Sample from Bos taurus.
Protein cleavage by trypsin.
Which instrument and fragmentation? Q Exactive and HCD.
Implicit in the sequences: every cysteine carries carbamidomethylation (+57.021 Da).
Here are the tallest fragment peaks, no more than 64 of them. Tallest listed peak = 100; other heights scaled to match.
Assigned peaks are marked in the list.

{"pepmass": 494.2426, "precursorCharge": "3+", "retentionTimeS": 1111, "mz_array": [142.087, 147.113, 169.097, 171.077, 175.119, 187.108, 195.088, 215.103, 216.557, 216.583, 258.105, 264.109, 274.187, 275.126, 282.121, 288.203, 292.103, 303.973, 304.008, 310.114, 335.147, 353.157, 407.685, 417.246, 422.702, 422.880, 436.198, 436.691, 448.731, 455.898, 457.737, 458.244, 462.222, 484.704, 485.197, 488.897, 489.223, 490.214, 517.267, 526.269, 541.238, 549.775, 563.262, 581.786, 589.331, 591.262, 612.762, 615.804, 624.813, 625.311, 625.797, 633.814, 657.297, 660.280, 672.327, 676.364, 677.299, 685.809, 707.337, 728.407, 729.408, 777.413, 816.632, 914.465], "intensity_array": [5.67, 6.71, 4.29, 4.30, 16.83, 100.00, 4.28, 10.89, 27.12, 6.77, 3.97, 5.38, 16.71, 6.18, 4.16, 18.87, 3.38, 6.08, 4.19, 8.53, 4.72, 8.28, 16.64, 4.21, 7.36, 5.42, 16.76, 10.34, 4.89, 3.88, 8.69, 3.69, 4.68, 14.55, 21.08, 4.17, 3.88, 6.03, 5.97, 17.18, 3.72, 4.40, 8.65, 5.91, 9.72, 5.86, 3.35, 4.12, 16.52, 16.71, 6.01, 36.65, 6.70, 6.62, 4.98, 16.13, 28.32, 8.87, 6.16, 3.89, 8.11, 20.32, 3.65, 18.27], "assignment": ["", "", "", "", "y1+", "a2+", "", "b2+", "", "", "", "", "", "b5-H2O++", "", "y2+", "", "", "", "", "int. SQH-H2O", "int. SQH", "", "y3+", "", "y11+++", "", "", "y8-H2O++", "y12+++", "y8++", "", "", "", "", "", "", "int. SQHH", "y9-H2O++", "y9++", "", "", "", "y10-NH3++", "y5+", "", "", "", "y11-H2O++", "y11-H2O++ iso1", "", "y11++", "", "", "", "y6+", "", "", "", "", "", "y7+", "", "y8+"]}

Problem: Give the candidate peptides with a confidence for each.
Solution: DVSQHHTSTAELR
Reliability: 99%